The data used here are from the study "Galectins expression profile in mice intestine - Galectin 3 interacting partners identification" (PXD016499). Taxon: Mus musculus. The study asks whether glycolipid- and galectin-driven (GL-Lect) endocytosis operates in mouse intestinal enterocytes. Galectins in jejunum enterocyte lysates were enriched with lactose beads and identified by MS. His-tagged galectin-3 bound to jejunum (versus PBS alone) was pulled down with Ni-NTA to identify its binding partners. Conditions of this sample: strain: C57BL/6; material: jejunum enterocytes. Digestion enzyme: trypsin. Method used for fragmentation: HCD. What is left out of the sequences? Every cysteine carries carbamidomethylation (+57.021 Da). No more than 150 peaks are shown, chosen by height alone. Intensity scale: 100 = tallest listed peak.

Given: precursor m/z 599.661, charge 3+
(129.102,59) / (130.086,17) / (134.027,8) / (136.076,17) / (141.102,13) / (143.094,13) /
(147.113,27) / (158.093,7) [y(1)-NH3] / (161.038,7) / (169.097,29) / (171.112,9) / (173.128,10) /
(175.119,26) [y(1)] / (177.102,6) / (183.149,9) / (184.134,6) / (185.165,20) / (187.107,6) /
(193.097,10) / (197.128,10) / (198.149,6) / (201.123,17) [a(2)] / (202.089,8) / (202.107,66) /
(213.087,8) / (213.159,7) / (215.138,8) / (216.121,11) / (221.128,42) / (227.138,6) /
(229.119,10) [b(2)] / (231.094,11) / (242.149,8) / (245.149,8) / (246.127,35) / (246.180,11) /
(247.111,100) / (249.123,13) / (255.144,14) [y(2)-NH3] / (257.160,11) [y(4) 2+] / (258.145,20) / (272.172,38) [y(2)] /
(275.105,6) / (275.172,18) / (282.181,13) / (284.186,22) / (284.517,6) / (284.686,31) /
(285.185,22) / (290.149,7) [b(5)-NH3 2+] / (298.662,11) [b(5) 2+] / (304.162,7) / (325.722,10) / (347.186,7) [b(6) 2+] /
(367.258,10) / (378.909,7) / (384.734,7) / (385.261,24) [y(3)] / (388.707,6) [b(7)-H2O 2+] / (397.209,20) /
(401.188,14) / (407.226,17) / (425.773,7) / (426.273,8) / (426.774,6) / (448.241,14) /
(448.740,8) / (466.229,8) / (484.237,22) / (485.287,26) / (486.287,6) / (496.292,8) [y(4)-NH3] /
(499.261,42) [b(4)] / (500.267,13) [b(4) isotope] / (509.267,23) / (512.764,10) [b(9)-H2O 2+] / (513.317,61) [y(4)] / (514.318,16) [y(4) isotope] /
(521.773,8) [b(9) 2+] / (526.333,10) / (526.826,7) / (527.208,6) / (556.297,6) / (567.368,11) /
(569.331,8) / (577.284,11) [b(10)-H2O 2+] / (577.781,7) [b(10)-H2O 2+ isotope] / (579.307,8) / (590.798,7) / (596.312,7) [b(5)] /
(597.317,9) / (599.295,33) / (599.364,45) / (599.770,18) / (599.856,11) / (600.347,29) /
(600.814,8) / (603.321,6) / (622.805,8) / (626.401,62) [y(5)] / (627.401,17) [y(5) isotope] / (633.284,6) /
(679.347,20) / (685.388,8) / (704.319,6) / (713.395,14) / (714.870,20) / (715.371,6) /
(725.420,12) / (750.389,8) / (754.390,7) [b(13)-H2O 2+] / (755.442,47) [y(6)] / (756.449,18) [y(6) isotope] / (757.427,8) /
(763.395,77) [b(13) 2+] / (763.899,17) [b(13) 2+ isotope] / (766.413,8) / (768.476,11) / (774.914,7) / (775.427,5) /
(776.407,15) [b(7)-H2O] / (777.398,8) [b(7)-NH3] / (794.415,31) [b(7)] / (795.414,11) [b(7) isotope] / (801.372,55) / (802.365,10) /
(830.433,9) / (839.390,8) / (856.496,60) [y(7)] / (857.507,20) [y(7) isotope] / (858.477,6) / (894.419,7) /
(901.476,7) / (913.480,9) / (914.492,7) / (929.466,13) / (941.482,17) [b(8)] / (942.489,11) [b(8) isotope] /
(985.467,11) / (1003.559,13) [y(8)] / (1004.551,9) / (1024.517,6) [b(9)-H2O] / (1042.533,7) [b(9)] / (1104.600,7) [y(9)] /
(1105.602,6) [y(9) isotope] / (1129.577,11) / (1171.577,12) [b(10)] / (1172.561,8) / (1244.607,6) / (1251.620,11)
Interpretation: VERNPPTFTELQLPR
Est. probability: 99%
Modified residues: none; Calculated monoisotopic mass: 1795.9581 Da; Bonds covered: 12 of 14; From protein: 2',5'-phosphodiesterase 12 (Pde12, Q3TIU4); Organism: Mus musculus; Measured neutral mass: 1795.961 Da; Order not fixed by the main ion series: V1-E2, R3-N4